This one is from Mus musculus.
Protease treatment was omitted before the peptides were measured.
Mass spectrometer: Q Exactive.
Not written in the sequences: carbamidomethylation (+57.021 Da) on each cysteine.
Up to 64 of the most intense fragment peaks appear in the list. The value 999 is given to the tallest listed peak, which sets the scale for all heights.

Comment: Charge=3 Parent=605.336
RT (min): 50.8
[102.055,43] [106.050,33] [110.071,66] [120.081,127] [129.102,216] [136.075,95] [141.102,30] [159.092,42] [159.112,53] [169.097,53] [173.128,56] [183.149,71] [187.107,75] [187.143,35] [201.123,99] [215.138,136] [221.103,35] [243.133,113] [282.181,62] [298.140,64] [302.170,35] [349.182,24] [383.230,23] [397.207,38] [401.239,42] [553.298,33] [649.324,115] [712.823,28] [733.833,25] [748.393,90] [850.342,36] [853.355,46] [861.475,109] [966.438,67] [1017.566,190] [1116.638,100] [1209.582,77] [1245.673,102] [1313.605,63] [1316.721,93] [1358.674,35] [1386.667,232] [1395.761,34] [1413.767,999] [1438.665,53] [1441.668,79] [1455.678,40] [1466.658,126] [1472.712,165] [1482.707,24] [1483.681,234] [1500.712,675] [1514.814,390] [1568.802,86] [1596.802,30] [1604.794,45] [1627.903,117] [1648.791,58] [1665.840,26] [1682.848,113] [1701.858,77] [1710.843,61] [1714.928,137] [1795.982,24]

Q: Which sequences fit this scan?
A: VSITPAEVGVLVGKDRSS
Confidence in the match: strong, 90%

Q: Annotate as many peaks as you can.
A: 102.055 (imm. E), 106.050 (y1), 159.112 (a2), 169.097 (b2-H2O), 173.128 (SI-CO internal), 187.107 (b2), 187.143 (IT-CO internal), 201.123 (SI internal), 215.138 (IT internal), 282.181 (b3-H2O), 298.140 (PAE internal), 302.170 (SIT internal), 349.182 (y3), 383.230 (b4-H2O), 397.207 (PAEV internal), 401.239 (b4), 553.298 (PAEVGV internal), 649.324 (y6), 748.393 (y7), 861.475 (y8), 1017.566 (y10), 1116.638 (y11), 1245.673 (y12), 1316.721 (y13), 1395.761 (y14-H2O), 1413.767 (y14), 1514.814 (y15), 1627.903 (y16), 1714.928 (y17)